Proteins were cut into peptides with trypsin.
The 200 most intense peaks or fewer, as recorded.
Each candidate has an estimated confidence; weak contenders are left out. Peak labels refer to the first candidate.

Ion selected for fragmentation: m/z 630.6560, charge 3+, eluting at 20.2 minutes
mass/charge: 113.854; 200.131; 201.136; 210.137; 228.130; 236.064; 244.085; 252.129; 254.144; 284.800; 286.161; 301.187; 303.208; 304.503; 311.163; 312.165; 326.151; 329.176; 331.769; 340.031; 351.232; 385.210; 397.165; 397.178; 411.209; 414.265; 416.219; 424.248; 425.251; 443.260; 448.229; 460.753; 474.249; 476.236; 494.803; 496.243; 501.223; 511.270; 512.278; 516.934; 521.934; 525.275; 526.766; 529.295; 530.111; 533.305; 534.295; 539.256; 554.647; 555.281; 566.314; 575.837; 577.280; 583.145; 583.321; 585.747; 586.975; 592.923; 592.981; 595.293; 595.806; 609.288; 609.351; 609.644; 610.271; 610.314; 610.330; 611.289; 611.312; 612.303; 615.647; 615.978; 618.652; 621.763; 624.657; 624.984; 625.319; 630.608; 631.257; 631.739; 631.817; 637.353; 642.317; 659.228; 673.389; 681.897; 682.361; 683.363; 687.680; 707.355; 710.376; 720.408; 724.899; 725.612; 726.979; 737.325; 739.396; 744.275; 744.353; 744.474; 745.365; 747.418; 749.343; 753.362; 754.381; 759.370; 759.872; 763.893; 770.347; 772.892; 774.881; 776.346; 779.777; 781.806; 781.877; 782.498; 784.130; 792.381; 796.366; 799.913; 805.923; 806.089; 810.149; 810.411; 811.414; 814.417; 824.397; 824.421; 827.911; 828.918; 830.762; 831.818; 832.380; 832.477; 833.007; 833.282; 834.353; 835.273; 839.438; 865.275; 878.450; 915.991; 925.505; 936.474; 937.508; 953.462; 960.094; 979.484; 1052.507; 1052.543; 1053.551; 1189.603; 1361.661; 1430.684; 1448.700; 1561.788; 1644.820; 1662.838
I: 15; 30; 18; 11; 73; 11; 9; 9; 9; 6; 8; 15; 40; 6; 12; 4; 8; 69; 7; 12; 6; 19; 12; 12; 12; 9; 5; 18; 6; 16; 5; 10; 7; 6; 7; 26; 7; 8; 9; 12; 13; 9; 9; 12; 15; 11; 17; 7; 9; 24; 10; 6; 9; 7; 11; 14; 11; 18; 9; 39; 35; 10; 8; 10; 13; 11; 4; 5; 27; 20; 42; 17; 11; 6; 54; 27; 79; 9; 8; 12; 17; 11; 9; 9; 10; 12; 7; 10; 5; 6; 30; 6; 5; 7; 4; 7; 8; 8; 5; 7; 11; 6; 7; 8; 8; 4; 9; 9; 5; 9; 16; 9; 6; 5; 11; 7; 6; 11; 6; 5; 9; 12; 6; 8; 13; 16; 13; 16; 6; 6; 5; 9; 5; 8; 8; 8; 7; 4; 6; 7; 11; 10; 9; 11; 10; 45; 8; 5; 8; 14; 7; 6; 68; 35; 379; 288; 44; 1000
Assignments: 303.21 y2 +KR, 533.31 y4 +TE, 824.42 y6 +YQ, 953.46 y7 +E, 1052.54 y8 +V, 526.77 y8 2+, 1189.60 y9 +H, 595.29 y9 2+, 1361.66 y11 +TA, 1448.70 y12 +S, 1561.79 y13 +I, 1662.84 y14 +T, 228.13 b2 +(+57.02)-GI, 329.18 b3 +T, 529.30 b5 +IS, 937.51 b9, 1430.68 y12-H2O, 772.89 y13-NH3 2+, 1644.82 y14-H2O, 311.16 b3-H2O, 424.25 b4-H2O, 683.36 b7-H2O, 301.19 a3, 624.66 prec-H2O 3+, 624.98 prec-NH3 3+, 397.18 internal STAH, 312.17 b3-H2O iso1, 425.25 b4-H2O iso1, 1053.55 y8 iso1
Likeliest peptide: (+57.02)-GITISTAHVEYQTEKR (likely)
Measured neutral mass: 1888.946 Da